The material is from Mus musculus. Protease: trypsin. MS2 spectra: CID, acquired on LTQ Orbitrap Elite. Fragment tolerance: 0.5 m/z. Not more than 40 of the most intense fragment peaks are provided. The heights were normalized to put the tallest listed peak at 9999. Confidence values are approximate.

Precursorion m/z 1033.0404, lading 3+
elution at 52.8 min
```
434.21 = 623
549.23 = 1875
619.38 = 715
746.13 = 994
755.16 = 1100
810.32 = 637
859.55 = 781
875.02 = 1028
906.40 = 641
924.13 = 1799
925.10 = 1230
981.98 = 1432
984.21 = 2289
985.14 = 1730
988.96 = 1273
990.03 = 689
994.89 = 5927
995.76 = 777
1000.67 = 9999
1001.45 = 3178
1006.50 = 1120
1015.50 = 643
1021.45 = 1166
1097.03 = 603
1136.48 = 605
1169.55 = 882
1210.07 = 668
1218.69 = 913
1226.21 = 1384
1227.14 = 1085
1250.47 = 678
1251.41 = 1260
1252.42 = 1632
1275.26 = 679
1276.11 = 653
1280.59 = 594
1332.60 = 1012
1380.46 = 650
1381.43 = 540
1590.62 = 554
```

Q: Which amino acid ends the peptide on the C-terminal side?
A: K = lysine.

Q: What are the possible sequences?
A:
* DLGHPVEEEDES[Phospho]GDQEDDDDEIDDGDK (0.99)

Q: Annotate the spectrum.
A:
y4 434.21
y5 549.23
b6 619.38
y13²⁺ 755.16
b15-H3PO4²⁺ 810.32
b16-H3PO4²⁺ 875.02
y8 906.40
b16²⁺ or y16²⁺ 924.13
y17²⁺ 988.96
y26³⁺ 994.89
prec-H3PO4³⁺ 1000.67
b9 1006.50
y9 1021.45
y10 1136.48
b21-H3PO4²⁺ 1169.55
b21²⁺ 1218.69
b22-H3PO4²⁺ 1226.21
b11 1250.47
y11 1251.41
b22²⁺ 1275.26
y22-H2O²⁺ 1280.59
b23²⁺ 1332.60
y12 1380.46
y12 isotope 1381.43

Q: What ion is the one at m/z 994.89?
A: What appears at m/z 994.89 is y26³⁺, namely the last 26 residues (LGHPVEEEDESGDQEDDDDEIDDGDK), charge 3+.

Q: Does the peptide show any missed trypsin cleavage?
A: Zero.

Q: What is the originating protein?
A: General vesicular transport factor p115 (Uso1, Q9Z1Z0), residues 929 to 955.

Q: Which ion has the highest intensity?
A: The peak at m/z 1000.67 is assigned to prec-H3PO4³⁺, which represents the whole peptide after loss of phosphoric acid.